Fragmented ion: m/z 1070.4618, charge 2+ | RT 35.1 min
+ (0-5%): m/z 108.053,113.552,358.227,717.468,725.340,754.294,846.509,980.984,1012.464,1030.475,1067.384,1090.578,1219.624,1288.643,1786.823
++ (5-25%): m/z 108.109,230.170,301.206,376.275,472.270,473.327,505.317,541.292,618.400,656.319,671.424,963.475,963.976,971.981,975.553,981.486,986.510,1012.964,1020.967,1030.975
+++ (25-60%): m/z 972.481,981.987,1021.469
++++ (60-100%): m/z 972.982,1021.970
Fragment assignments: 376.28: y1 | 505.32: y2 | 618.40: y3 | 717.47: y4 | 846.51: y5 | 975.55: y6 | 1090.58: y7 | 1219.62: y8 | 301.21: b1 | 358.23: b2 | 472.27: b3 | 754.29: b5 | 1288.64: y9-H3PO4 | 541.29: b4-H3PO4 | 656.32: b5-H3PO4 | 1067.38: b8-H3PO4 | 1021.47: precursor-H3PO4 2+ | 230.17: whole tag | 1021.97: precursor-H3PO4 2+ isotope
Peptide call: [+229.1629]-AGNS[+79.9663]DS[+79.9663]EDEEVLEK[+229.1629] (almost certain)
PTMs: a TMT 6/10/11-plex tag on the N-terminus, phosphorylation on S4, phosphorylation on S6 and a TMT 6/10/11-plex tag on K14; Chemical formula: C76[13C]8H138N18[15N]2O40P2; Monoisotopic mass: 2138.9064 Da; Error: +1.3 ppm; Intensity explained: 43%; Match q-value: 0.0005; Protein: WASH complex subunit 2 isoform X6 (washc2c, A0A8M9PU38); Position in protein: 158-171; Measured neutral mass: 2138.909 Da

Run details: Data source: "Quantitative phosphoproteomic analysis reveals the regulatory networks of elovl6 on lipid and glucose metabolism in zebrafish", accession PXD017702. organism=Danio rerio. The sample: material: liver; extract: IMAC phosphopeptide enrichment; tmt mix: wild type and elovl6 knockout livers. The proteins had been digested by trypsin. Data were collected with HCD fragmentation on Q Exactive Plus.